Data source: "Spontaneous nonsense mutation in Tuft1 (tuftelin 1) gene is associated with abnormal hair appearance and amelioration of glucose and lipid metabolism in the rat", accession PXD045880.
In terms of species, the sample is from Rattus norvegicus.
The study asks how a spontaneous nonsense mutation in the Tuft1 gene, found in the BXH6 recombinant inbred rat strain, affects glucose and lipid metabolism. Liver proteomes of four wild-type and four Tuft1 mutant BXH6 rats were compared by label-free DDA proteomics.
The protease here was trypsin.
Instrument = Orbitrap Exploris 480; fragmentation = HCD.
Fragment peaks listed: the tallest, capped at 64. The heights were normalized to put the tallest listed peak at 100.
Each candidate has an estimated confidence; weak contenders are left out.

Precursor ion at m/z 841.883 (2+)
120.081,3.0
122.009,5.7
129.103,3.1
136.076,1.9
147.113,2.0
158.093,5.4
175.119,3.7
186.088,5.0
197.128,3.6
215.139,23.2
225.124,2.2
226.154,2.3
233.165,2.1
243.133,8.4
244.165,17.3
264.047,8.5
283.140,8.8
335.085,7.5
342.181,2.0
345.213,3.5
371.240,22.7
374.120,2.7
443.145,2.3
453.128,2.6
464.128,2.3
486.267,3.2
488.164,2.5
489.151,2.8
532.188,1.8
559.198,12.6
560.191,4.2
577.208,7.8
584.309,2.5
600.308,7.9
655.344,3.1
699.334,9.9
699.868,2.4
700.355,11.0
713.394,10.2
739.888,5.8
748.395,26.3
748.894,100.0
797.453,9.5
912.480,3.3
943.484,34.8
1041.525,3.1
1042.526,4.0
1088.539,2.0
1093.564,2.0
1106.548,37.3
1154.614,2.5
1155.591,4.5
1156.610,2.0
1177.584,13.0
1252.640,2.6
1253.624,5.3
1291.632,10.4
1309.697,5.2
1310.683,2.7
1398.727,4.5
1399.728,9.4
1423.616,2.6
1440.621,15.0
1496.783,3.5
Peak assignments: 136.076 = immonium Y, 158.093 = y1-NH3, 175.119 = y1, 186.088 = int(NA), 197.128 = int(PV), 215.139 = a2, 225.124 = b2-H2O, 243.133 = b2, 264.047 = int(C[+45.9877]N), 335.085 = int(C[+45.9877]NA), 371.240 = y3, 374.120 = b3-H2O, 486.267 = y4, 488.164 = b4-H2O, 489.151 = b4-NH3, 559.198 = b5-H2O, 577.208 = b5, 600.308 = y5, 713.394 = y6, 943.484 = y8, 1088.539 = y9-H2O, 1106.548 = y9, 1177.584 = y10, 1291.632 = y11, 1440.621 = y12
Possible peptides:
#1 EIC[+45.9877]NAYTELNDPVR 99%
Modified residues: methylthio (MMTS) blocking on C3; Chemical formula: C70H111N19O25S2; Matched intensity: 47%; Bonds covered: 10 of 13; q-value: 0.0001; From protein: Lysine--tRNA ligase (Kars1, Q5XIM7); Order taken from the database: E1-I2, T7-E8, P12-V13